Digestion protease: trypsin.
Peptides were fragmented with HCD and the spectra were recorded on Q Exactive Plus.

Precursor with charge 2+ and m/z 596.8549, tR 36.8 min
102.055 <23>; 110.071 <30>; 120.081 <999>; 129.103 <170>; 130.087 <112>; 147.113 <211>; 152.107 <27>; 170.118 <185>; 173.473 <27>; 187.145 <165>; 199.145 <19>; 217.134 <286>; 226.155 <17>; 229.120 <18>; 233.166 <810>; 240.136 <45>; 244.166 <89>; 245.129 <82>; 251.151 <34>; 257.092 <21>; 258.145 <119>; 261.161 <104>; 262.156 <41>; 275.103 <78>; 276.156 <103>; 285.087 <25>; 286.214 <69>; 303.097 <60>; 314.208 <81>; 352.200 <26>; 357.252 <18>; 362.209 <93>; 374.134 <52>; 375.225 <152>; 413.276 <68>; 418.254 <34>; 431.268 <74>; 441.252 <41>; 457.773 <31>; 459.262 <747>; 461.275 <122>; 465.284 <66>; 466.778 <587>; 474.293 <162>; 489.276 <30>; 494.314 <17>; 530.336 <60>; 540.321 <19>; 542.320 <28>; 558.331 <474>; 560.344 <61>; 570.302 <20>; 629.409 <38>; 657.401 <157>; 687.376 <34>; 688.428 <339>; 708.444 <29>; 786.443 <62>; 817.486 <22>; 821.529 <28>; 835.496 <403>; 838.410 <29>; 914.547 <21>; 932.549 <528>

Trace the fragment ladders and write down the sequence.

The precursor sits at m/z 596.8549 with charge 2+, so the neutral mass is 1191.695 Da.

Here is the y series, read from the C-terminus and starting from water plus a proton (19.018):
y1 147.113: +128.095 = K
y2 276.156: +129.043 = E
y3 375.225: +99.069 = V
y4 474.293: +99.068 = V
y(n) 688.428: +214.135 = tentatively L/I + T, order unknown
y(n) 835.496: +147.068 = F
y(n) 932.549: +97.053 = P
End of the y ladder to MH+: 260.15 = tentatively F + L/I, order unknown

These steps get as far as <gap 260.15>PF<gap 214.135>VVEK, leaving the gaps open.

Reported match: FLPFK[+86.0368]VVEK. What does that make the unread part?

Gap 260.15 -> FL (260.152)
Gap 214.135 -> K[+86.0368] (214.132)
Its calculated mass is 1191.690 Da, and the precursor gives 1191.695.

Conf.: 90%
Annotation:
mz,ion
147.113,y1
276.156,y2
375.225,y3
474.293,y4
688.428,y5
835.496,y6
418.254,y6^2
932.549,y7
466.778,y7^2
261.161,b2
129.103,y1-H2O
130.087,y1-NH3
258.145,y2-H2O
817.486,y6-H2O
457.773,y7-H2O^2
233.166,a2
199.145,VV internal
217.134,PF-CO internal
229.120,VE internal
245.129,PF internal
286.214,K[+86.0368]V-CO internal
314.208,K[+86.0368]V internal
362.209,FK[+86.0368] internal
413.276,K[+86.0368]VV internal
459.262,PFK[+86.0368] internal
461.275,FK[+86.0368]V internal
542.320,K[+86.0368]VVE internal
558.331,PFK[+86.0368]V internal
560.344,FK[+86.0368]VV internal
657.401,PFK[+86.0368]VV internal
786.443,PFK[+86.0368]VVE internal
102.055,Imm-E
120.081,Imm-F